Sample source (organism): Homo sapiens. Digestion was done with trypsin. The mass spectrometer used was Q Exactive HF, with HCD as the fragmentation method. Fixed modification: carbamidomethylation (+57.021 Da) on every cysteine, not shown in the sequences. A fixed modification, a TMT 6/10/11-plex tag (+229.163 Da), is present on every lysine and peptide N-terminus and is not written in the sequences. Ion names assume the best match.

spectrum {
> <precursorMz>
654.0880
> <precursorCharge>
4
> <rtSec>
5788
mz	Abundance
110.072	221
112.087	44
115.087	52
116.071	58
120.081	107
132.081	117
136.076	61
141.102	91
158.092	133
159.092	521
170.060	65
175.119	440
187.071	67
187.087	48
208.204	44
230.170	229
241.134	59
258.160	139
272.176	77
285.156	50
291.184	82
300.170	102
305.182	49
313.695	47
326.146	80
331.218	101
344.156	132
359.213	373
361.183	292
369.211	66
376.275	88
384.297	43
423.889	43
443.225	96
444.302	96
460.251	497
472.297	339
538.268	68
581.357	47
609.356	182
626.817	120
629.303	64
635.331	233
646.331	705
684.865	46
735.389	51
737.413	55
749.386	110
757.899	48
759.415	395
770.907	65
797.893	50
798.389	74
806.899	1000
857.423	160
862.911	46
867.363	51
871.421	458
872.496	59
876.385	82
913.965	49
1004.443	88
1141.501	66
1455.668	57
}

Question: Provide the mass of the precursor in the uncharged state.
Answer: Neutral mass: 2612.323 Da; formula: (m/z − 1.00728) × 4.

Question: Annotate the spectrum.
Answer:
110.072: imm. H
112.087: imm. R-NH3
120.081: imm. F
158.092: y1-NH3
159.092: imm. W
175.119: y1
187.071: internal GE
230.170: tag ion
272.176: internal LW-CO
300.170: internal LW
305.182: b3++
331.218: a1
344.156: y3-NH3
359.213: b1
361.183: y3
369.211: b4++
423.889: b8+++
443.225: y4-NH3
444.302: a2
460.251: y4
472.297: b2
538.268: b11+++
581.357: a3
609.356: b3
626.817: b8-NH3++
629.303: y5-NH3
635.331: b8++
646.331: y5
684.865: b9++
737.413: b4
749.386: b10++
759.415: y6
797.893: b11-H2O++
798.389: b11-NH3++
806.899: b11++
862.911: b12-NH3++
871.421: b12++
872.496: y7

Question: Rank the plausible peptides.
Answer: EIHQFNRDVEDEILWVGER
Probability: 99%

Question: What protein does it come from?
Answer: Spectrin beta chain, non-erythrocytic 1 (SPTBN1, Q01082), residues 1486 to 1504.